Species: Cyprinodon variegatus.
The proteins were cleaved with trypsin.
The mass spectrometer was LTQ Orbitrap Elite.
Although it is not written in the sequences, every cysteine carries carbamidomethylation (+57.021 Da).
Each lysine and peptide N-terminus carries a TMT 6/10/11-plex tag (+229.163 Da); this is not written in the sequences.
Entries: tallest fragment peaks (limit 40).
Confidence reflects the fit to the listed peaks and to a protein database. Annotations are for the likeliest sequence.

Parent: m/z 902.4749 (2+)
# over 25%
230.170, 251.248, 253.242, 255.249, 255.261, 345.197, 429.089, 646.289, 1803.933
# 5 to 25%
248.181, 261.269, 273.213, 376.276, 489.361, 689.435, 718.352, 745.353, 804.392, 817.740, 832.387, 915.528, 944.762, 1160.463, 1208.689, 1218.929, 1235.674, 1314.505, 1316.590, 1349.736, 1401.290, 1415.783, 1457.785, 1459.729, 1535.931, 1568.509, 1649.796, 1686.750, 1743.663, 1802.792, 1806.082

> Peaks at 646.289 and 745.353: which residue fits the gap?
The gap comes to 99.064. The residue that fits is valine (V), residue mass 99.068.

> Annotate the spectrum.
376.276 y1+, 489.361 y2+, 689.435 y4+, 915.528 y6+, 1459.729 y12+, 345.197 b1+, 646.289 b4+, 745.353 b5+, 832.387 b6+, 804.392 a6+, 1803.933 prec+, 230.170 intact tag

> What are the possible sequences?
N[Deamidated]GEDVSGPEAELK (99%)